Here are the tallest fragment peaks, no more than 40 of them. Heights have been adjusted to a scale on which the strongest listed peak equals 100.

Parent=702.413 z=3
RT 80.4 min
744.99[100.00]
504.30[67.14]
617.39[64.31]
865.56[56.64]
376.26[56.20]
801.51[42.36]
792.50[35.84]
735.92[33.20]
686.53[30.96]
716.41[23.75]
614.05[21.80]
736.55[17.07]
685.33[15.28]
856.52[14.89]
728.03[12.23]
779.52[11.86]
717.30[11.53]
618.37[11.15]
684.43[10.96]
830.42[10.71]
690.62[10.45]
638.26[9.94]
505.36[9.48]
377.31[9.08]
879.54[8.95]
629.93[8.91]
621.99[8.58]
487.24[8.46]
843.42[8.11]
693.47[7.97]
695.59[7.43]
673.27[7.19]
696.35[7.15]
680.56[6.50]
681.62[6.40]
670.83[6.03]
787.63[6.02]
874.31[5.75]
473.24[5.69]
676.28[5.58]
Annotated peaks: 376.26 y_1, 504.30 y_2, 617.39 y_3, 716.41 y_4, 879.54 y_5, 638.26 y_9^2+, 830.42 b_5, 614.05 b_9^2+, 695.59 b_10^2+, 744.99 b_11^2+, 801.51 b_12^2+, 865.56 b_13^2+, 487.24 y_2-NH3, 684.43 b_4-NH3, 686.53 b_10-H2O^2+, 735.92 b_11-H2O^2+, 792.50 b_12-H2O^2+, 856.52 b_13-H2O^2+, 377.31 y_1 M+1, 505.36 y_2 M+1, 618.37 y_3 M+1, 717.30 y_4 M+1
Candidates, best first:
1) LK(tmt)ETEPVEAYVIQK(tmt) 0.90
PTMs: a TMT 6/10/11-plex tag on K2 and a TMT 6/10/11-plex tag on K14 | Chemical formula: C91[13C]8H163N19[15N]2O28 | Calculated monoisotopic mass: 2104.2186 Da | Species: Homo sapiens | Stretches of unproven order: L1-E5, P6-A9

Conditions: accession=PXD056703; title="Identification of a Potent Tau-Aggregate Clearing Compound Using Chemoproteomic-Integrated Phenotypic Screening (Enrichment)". Source organism: Homo sapiens. Conditions of this sample: strain: SH-SY5Y; material: cell lysate; extract: streptavidin enrichment of probe-labelled proteins. Protease used: trypsin. Which instrument and fragmentation? Orbitrap Fusion Lumos and CID. Fragment m/z values are accurate only to about 0.5.